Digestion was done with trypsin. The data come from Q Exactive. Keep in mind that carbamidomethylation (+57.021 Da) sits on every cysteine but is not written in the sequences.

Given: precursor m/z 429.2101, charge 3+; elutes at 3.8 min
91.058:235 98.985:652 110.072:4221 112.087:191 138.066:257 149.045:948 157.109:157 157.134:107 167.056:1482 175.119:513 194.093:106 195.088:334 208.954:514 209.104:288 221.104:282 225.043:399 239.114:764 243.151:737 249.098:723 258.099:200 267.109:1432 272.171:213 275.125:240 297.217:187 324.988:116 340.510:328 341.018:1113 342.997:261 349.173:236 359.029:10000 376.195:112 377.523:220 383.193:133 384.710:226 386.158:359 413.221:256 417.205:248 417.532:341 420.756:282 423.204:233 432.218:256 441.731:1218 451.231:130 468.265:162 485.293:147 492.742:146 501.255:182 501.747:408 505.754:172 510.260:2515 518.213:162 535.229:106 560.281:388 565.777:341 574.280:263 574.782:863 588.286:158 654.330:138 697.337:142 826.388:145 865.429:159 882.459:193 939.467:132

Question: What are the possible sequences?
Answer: HEHGGPGEGRPR
Chance of being right: 0.99

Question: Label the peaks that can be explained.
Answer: 175.119 -> y1, 272.171 -> y2, 485.293 -> y4, 243.151 -> y4^2, 384.710 -> y7^2, 413.221 -> y8^2, 882.459 -> y9, 441.731 -> y9^2, 510.260 -> y10^2, 340.510 -> y10^3, 574.782 -> y11^2, 267.109 -> b2, 518.213 -> b5, 157.109 -> y1-18, 468.265 -> y4-17, 654.330 -> y6-17, 376.195 -> y7-17^2, 865.429 -> y9-17, 501.255 -> y10-18^2, 501.747 -> y10-17^2, 565.777 -> y11-18^2, 249.098 -> b2-18, 386.158 -> b3-18, 239.114 -> a2, 423.204 -> precursor-18^3, 195.088 -> int. HG, 110.072 -> immonium H, 112.087 -> immonium R-17